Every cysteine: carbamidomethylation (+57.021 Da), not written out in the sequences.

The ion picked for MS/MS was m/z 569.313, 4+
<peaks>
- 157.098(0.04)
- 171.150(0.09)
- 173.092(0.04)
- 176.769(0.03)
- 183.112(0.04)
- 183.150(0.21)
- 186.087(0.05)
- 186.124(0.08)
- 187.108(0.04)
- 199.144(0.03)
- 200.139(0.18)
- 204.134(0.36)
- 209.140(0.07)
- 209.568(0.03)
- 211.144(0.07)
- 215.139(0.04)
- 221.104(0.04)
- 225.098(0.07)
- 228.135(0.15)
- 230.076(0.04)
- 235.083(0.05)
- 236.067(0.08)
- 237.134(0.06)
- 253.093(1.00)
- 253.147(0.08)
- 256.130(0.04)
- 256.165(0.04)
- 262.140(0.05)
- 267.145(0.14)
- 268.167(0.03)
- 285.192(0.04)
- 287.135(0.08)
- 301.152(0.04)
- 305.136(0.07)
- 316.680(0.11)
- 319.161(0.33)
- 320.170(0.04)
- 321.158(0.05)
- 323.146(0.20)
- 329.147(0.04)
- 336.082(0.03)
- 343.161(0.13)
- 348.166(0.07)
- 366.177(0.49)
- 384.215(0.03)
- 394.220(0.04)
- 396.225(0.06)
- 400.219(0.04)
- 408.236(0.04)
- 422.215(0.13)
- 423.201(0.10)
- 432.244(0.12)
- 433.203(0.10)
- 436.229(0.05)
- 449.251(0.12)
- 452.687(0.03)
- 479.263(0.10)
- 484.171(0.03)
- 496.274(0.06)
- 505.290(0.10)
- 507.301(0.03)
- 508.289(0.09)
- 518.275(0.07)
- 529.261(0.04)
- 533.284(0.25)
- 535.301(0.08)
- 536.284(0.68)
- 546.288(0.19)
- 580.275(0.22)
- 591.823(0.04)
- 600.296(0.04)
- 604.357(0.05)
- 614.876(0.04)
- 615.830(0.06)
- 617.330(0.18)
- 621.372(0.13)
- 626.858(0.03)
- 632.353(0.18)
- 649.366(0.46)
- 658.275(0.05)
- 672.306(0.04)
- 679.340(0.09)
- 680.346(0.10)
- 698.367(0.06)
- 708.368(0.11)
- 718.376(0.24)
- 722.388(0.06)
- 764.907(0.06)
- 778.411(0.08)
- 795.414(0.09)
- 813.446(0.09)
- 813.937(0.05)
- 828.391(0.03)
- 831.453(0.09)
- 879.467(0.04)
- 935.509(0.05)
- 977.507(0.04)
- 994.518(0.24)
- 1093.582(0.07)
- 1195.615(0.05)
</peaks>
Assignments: y2 = 204.134, y3 = 319.161, y4 = 432.244, y5 = 546.288, y6 = 617.330, y7 = 718.376, y8 = 831.453, y9 = 994.518, y10 = 1093.582, y11^2+ = 615.830, y13^2+ = 708.368, y14^2+ = 764.907, y15^2+ = 813.446, b2 = 253.093, b3 = 366.177, b4 = 479.263, b5 = 536.284, b6 = 649.366, b13^2+ = 722.388, y2-H2O = 186.124, y2-NH3 = 187.108, y3-H2O = 301.152, y5-NH3 = 529.261, y6-NH3 = 600.296, y9-NH3 = 977.507, b2-H2O = 235.083, b3-H2O = 348.166, b5-H2O = 518.275, b12-NH3^2+ = 632.353, a2 = 225.098, a5 = 508.289, a6 = 621.372, internal-TA = 173.092, internal-LP-CO = 183.150, internal-GQ = 186.087, internal-NI-CO = 200.139, internal-HV-CO = 209.140, internal-LP = 211.144, internal-LT = 215.139, internal-NI = 228.135, internal-HV = 237.134, internal-GLP = 268.167, internal-TAN = 287.135, internal-GQH = 323.146, internal-NID = 343.161, internal-PIGQ = 396.225, internal-LTAN = 400.219, internal-GQHV = 422.215, internal-IGQH = 436.229, internal-PIGQH = 533.284
Hits:
- DHILGLPIGQHVYLTANIDGK: 0.99
PTMs: none | Elemental formula: C103H164N28O30 | Share of listed intensity explained: 72% | Protein's organism: Caenorhabditis elegans | Neutral mass: 2273.223 Da | Residues whose order the peaks leave open: D1-H2, G9-Q10, G20-K21

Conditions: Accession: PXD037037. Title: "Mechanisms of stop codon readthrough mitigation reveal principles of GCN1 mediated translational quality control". Organisms in this study: Caenorhabditis elegans and Homo sapiens. The proteins had been digested by trypsin. Mass spectrometer: Q Exactive HF. Fragmentation method: HCD.